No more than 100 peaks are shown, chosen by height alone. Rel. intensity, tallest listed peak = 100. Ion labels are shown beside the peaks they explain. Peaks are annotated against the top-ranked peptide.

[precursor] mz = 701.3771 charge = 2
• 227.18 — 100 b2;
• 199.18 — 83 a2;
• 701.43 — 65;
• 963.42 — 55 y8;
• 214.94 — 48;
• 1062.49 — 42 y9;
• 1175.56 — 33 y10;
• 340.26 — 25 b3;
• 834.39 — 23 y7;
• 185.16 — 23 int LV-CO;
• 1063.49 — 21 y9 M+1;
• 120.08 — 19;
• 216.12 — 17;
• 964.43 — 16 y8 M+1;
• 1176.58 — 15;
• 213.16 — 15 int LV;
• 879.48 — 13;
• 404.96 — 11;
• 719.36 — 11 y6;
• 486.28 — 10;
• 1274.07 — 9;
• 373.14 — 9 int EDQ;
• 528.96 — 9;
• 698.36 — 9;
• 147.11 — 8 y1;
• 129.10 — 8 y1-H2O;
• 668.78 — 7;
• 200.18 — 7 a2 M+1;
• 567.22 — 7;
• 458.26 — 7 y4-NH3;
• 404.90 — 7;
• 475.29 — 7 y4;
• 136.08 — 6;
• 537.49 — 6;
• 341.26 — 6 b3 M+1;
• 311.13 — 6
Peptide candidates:
* LLLVEDEDQSLK	99%
Mods: none
Molecular formula: C61H104N14O23
Error: -0.2 ppm
Matched intensity: 65%
Bond coverage: 7 of 11
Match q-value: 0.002
Stretches of unproven order: E7-D8, Q9-L11

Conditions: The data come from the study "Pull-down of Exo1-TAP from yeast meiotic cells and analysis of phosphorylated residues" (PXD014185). Organism of origin: Saccharomyces cerevisiae. Study of how the Cdc5 kinase phosphorylates the nuclease Exo1 during meiotic recombination in budding yeast. TAP-tagged Exo1 was pulled down from synchronous ndt80-deleted meiotic cells after induction of CDC5, and the gel band was analysed to map phosphorylated residues. TAP pull-down on IgG magnetic beads with benzonase, SDS-PAGE, Exo1-TAP band excised, in-gel trypsin/LysC digestion; nanoLC C18 91 min gradient, Q Exactive HF-X, top20 HCD DDA. Sample conditions: strain: VBD2070; material: meiotic cells; genotype: ndt80 deletion, Exo1-TAP, inducible CDC5; treatment: CDC5 induction; time: 8 h 15 min in meiosis (1 h 15 min after CDC5 induction); medium: sporulation medium; extract: Exo1-TAP pull-down, excised gel band. Cleaved with trypsin. Precursors were fragmented using HCD; instrument: Q Exactive HF-X.